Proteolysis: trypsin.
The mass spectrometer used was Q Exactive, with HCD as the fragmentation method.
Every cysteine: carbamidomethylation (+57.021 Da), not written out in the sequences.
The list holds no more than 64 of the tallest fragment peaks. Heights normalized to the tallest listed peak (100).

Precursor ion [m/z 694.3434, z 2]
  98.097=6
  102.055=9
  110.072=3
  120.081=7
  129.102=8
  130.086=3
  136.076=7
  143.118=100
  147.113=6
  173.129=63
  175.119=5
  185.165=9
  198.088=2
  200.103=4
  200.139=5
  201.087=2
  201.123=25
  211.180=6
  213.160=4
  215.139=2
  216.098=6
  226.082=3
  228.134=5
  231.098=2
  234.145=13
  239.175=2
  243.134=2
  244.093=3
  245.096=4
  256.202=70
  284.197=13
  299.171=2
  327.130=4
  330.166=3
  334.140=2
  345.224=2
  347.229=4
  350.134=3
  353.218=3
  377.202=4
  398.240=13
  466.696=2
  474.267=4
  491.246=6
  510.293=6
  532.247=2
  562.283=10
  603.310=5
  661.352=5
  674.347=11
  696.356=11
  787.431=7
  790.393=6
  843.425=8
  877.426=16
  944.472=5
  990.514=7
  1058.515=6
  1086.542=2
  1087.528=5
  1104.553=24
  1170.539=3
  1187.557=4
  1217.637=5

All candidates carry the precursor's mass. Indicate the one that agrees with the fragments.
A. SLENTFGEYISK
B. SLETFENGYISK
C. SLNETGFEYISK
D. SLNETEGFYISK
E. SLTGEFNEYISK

Candidate A. Matched b and y ions per candidate: 11 for A, 8 for B, 8 for C, 8 for D and 6 for E.

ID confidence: 0.99
Matched peaks: 102.055: imm E; 120.081: imm F; 129.102: y1-H2O; 130.086: y1-NH3; 136.076: imm Y; 147.113: y1; 173.129: a2; 201.123: b2; 234.145: y2; 330.166: b3; 334.140: internal FGE; 347.229: y3; 350.134: internal GEY; 510.293: y4; 696.356: y6; 843.425: y7; 944.472: y8; 1058.515: y9; 1170.539: y10-NH3; 1187.557: y10